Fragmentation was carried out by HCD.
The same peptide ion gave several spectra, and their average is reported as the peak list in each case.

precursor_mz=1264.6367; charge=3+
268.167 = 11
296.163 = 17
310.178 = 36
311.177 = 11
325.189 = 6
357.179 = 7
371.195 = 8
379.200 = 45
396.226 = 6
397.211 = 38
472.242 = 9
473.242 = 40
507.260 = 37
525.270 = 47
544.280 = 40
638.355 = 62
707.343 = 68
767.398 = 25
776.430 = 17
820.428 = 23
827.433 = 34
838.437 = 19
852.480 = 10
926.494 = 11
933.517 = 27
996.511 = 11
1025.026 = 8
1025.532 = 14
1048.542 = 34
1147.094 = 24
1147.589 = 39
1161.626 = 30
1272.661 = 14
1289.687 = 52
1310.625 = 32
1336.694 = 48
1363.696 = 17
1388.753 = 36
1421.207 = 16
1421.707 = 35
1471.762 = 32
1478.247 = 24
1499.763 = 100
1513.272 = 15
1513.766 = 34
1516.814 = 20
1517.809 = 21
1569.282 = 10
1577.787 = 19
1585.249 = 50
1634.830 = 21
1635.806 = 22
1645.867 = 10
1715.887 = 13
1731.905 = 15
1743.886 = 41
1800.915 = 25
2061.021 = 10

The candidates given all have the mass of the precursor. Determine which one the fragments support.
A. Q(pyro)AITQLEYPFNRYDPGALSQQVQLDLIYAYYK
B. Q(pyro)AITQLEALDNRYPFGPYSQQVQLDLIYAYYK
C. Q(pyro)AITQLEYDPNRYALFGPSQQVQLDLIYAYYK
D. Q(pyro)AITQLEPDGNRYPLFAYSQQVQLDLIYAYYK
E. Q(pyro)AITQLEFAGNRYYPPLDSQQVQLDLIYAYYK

Q(pyro)AITQLEALDNRYPFGPYSQQVQLDLIYAYYK, listed as B. How many b and y ions match? 20 for A, 30 for B, 20 for C, 20 for D and 20 for E.

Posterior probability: 99%
Ions assigned: 310.18 = y2, 473.24 = y3, 544.28 = y4, 707.34 = y5, 820.43 = y6, 933.52 = y7, 1048.54 = y8, 1161.63 = y9, 1289.69 = y10, 1388.75 = y11, 1516.81 = y12, 1731.91 = y14, 996.51 = y16 2+, 1025.03 = y17 2+, 1147.09 = y19 2+, 1363.70 = y22 2+, 1421.21 = y23 2+, 1513.27 = y25 2+, 1577.79 = y26 2+, 296.16 = b3, 397.21 = b4, 525.27 = b5, 638.36 = b6, 767.40 = b7, 838.44 = b8, 1336.69 = b12, 1499.76 = b13, 1743.89 = b15, 1800.92 = b16, 2061.02 = b18, 1272.66 = y10-NH3, 1569.28 = y26-NH3 2+, 379.20 = b4-H2O, 507.26 = b5-H2O, 1421.71 = b25-NH3 2+, 1478.25 = b26-NH3 2+, 268.17 = a3, 1471.76 = a13, 1715.89 = a15, 357.18 = int QLD, 371.20 = int QLE, 472.24 = int TQLE, 311.18 = y2 isotope, 1025.53 = y17 2+ isotope, 1147.59 = y19 2+ isotope, 1513.77 = y25 2+ isotope, 1517.81 = y12 isotope